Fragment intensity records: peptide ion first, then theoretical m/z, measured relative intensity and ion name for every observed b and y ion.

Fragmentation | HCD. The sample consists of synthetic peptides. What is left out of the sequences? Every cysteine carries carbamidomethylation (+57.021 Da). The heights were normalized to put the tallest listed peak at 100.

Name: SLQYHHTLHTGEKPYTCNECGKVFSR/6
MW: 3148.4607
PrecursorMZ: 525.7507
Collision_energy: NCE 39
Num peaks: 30
175.119 46 y1
201.123 24 b2
262.151 28 y2
318.695 4 y5++
329.182 4 b3
347.206 3 y6++
409.219 100 y3
427.221 22 y7++
491.742 7 y8++
492.245 11 b4
508.288 97 y4
539.910 3 y13+++
548.764 8 y9++
559.281 3 b9++
582.608 3 y14+++
628.779 11 y10++
636.383 12 y5
678.312 3 y17+++
679.303 20 y11++
693.404 31 y6
760.835 9 y12++
809.361 17 y13++
853.435 24 y7
873.409 2 y14++
982.477 9 y8
1096.520 11 y9
1256.551 5 y10
1257.550 3 b21++
1357.599 5 y11
1617.715 3 y13

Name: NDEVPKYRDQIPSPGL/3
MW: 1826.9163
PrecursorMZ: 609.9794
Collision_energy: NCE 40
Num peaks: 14
132.102 27 y1
189.123 7 y2
230.077 80 b2
286.176 70 y3
359.120 100 b3
373.208 3 y4
458.188 8 b4
559.267 4 b9++
623.297 7 b10++
679.839 4 b11++
771.881 2 b13++
1117.527 4 b9
1245.586 4 b10
1358.670 3 b11

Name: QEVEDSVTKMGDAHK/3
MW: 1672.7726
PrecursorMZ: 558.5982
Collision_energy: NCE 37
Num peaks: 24
147.113 42 y1
258.108 17 b2
284.172 30 y2
355.209 47 y3
357.177 7 b3
393.700 7 y7++
444.224 14 y8++
470.236 7 y4
486.219 3 b4
493.758 7 y9++
527.257 48 y5
537.274 19 y10++
594.788 26 y11++
658.298 100 y6
659.309 61 y12++
660.293 17 b12++
708.843 19 y13++
764.341 7 b14++
773.364 9 y14++
786.393 41 y7
887.440 72 y8
986.509 7 y9
1073.541 3 y10
1188.568 7 y11

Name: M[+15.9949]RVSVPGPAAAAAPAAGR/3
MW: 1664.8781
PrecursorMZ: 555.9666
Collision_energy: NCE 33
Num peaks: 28
175.119 23 y1
236.137 19 y5++
271.656 3 y6++
303.178 6 y3
372.197 12 b7++
374.215 8 y4
403.212 3 b3
420.723 60 b8++
456.242 67 b9++
462.257 6 y11++
471.267 100 y5
490.244 5 b4
491.761 53 b10++
527.279 21 b11++
539.294 6 y13++
542.305 54 y6
589.313 76 b5
613.342 81 y7
632.344 2 y15++
684.379 61 y8
686.365 8 b6
743.387 93 b7
755.416 43 y9
826.453 18 y10
911.477 12 b9
980.527 6 y12
982.514 5 b10
1195.625 2 b13

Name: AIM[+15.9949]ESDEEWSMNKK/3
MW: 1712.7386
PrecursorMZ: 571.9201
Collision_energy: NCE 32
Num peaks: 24
147.113 13 y1
185.128 37 b2
275.208 7 y2
304.165 2 y5++
332.164 5 b3
389.251 10 y3
397.205 5 y6++
461.726 1 y7++
520.291 8 y4
526.247 6 y8++
548.238 6 b5
583.761 4 y9++
607.323 24 y5
627.277 12 y10++
691.798 16 y11++
765.316 100 y12++
792.308 1 b7
793.403 18 y6
821.858 3 y13++
922.445 7 y7
1051.488 5 y8
1166.515 4 y9
1253.547 10 y10
1382.589 2 y11

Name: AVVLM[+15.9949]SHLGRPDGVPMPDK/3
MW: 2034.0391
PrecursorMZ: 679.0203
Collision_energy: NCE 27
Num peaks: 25
147.113 41 y1
171.113 80 b2
262.140 7 y2
270.181 73 b3
359.193 68 y3
383.265 15 b4
530.301 9 b5
540.803 15 b10++
584.793 55 y11++
587.286 34 y5
641.335 31 y12++
646.843 22 b12++
709.864 30 y13++
724.888 19 b14++
743.376 31 y7
753.380 91 y14++
754.392 54 b7
826.898 87 y15++
838.934 54 b16++
867.476 12 b8
883.440 98 y16++
887.461 10 b17++
932.974 100 y17++
944.974 17 b18++
955.455 25 y9

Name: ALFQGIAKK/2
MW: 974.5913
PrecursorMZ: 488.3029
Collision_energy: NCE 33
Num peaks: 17
147.113 19 y1
185.128 55 b2
275.208 21 y2
322.708 4 y6++
332.197 9 b3
346.245 30 y3
396.242 53 y7++
452.784 20 y8++
459.329 8 y4
460.255 1 b4
516.350 87 y5
517.277 8 b5
630.361 1 b6
644.409 39 y6
701.398 1 b7
791.477 100 y7
904.561 4 y8

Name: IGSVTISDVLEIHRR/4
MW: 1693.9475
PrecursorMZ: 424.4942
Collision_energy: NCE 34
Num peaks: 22
171.113 5 b2
175.119 20 y1
234.643 2 y3++
258.145 6 b3
291.185 13 y4++
308.191 1 y7+++
331.220 2 y2
355.706 8 y5++
357.213 2 b4
412.248 36 y6++
458.261 6 b5
461.783 71 y7++
468.279 4 y3
519.296 37 y8++
562.812 100 y9++
571.345 1 b6
581.363 3 y4
619.354 11 y10++
669.878 9 y11++
710.406 3 y5
719.412 1 y12++
823.490 2 y6

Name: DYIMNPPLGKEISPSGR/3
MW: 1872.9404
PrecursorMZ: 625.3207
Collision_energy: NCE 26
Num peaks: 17
175.119 1 y1
208.616 1 y4++
279.098 29 b2
392.182 20 b3
416.225 7 y4
465.754 1 y9++
503.257 9 y5
523.222 1 b4
570.822 8 y11++
616.341 7 y6
619.349 100 y12++
637.265 4 b5
676.370 43 y13++
741.890 66 y14++
745.384 4 y7
798.432 42 y15++
1140.637 3 y11

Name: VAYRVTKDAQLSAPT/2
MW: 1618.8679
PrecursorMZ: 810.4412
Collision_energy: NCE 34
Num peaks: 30
120.066 1 y1
171.113 7 b2
217.118 100 y2
288.155 8 y3
334.176 1 b3
375.187 1 y4
409.748 1 b7++
467.261 5 b8++
488.271 1 y5
490.277 8 b4
502.780 6 b9++
565.806 2 y11++
566.809 6 b10++
589.346 5 b5
616.330 1 y6
623.351 3 b11++
643.857 1 y12++
666.867 3 b12++
687.367 1 y7
690.393 11 b6
702.386 5 b13++
750.912 1 b14++
818.488 5 b7
933.515 14 b8
1004.552 5 b9
1132.611 6 b10
1245.695 3 b11
1286.706 1 y12
1332.727 5 b12
1403.764 12 b13

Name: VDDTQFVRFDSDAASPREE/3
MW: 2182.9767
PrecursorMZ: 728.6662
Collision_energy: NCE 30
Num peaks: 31
148.060 6 y1
215.103 55 b2
265.632 5 y4++
277.103 2 y2
309.148 4 y5++
330.130 30 b3
431.177 20 b4
433.204 2 y3
481.241 4 b8++
530.257 46 y4
559.236 8 b5
612.288 2 b10++
617.289 54 y5
688.326 59 y6
690.313 61 y12++
706.304 7 b6
713.318 4 b12++
739.847 51 y13++
759.363 56 y7
805.373 5 b7
813.381 100 y14++
874.390 17 y8
877.411 51 y15++
927.935 47 y16++
961.422 28 y9
985.448 84 y17++
1042.961 81 y18++
1076.449 6 y10
1223.517 9 y11
1310.601 2 b11
1425.628 2 b12